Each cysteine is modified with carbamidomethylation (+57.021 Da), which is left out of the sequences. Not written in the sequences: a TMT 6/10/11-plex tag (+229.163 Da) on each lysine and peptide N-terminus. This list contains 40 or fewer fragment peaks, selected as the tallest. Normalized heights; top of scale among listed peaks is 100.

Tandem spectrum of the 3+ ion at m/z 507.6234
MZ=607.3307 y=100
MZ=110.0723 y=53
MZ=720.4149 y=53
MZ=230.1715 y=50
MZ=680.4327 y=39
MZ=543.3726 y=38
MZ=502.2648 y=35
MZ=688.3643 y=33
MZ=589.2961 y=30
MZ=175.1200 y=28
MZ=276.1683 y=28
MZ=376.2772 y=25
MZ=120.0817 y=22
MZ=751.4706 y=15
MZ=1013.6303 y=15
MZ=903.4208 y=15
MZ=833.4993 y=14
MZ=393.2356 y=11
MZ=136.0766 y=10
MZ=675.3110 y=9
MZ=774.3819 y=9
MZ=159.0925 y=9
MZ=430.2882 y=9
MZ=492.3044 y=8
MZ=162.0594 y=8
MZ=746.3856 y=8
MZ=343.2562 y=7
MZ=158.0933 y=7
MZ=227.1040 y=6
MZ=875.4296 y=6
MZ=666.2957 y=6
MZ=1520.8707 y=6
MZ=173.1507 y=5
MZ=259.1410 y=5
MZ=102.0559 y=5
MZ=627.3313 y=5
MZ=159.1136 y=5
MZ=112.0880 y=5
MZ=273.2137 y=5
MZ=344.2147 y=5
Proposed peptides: {"YVDLIVSPETR": "99%"}
Modifications: only the fixed ones | Elemental formula: C66[13C]4H114N15[15N]O21 | Precursor error: +2.3 ppm | Share of listed intensity explained: 57% | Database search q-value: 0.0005 | Protein: Lysine--tRNA ligase (lysS, Q0KCG3) | Taxon: Cupriavidus necator | Neutral mass: 1519.848 Da | Order not shown by the fragments: P8-E9
Fragment matches: Imm-E (102.0559), Imm-R-NH3 (112.0880), Imm-Y (136.0766), y1-NH3+ (158.0933), y1+ (175.1200), internal PE (227.1040), cleaved tag (230.1715), y2-NH3+ (259.1410), y2+ (276.1683), b1+ (393.2356), b2+ (492.3044), y4+ (502.2648), y5+ (589.2961), b3+ (607.3307), y6+ (688.3643), b4+ (720.4149), b5+ (833.4993)

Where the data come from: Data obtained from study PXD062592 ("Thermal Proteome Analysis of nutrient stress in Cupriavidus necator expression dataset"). Derived from Cupriavidus necator H16. Proteins were proteolysed with trypsin. Instrument for these spectra: Q Exactive. Processing: isotope clusters collapsed and converted to charge 1; other peaks left as measured.